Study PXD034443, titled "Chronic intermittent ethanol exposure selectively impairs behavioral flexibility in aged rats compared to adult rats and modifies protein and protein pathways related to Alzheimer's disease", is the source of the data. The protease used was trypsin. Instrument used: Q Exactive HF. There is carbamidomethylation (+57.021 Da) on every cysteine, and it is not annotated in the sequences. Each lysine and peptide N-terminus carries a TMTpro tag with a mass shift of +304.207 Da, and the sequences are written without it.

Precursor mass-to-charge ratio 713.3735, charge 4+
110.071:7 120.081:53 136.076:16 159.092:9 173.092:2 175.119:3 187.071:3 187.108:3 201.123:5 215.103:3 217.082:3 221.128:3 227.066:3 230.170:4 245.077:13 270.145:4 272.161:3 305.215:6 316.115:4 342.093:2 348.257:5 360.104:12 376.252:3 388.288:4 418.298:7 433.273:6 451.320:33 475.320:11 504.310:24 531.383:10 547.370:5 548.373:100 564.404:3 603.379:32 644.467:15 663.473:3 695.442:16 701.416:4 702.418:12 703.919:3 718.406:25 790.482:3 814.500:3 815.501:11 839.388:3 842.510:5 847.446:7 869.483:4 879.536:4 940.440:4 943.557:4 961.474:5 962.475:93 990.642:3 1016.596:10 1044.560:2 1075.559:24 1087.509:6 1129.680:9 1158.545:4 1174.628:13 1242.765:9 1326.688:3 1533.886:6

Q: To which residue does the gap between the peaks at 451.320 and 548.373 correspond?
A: Difference 97.053, in line with proline (P) (residue mass 97.053).

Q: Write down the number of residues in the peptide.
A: Its length is 21 residues.

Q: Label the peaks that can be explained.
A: 451.320 [y1 +K], 548.373 [y2 +P], 695.442 [y3 +F], 842.510 [y4 +F], 943.557 [y5 +T], 433.273 [b2 +GA], 504.310 [b3 +A], 603.379 [b4 +V], 718.406 [b5 +D], 847.446 [b6 +E], 962.475 [b7 +D], 1075.559 [b8 +I], 1174.628 [b9 +V], 187.071 [int(AD)], 187.108 [int(SV)], 201.123 [int(VT)], 215.103 [int(VD)], 217.082 [int(DE-CO)], 227.066 [int(DE-H2O)], 245.077 [int(DE)], 316.115 [int(ADE)], 342.093 [int(DED-H2O)], 360.104 [int(DED)], 120.081 [imm. F], 305.215 [whole tag]

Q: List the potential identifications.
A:
  GAAVDEDIVTSVADEMTFFPK, probability 0.99

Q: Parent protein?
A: Torsin (Tor1b, A6JU10), residues 296 to 316.

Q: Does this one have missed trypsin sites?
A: None.

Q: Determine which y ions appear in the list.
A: y1, y2, y3, y4 and y5.

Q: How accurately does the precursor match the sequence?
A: A theoretical m/z of 713.3736 puts the error at -0.2 ppm.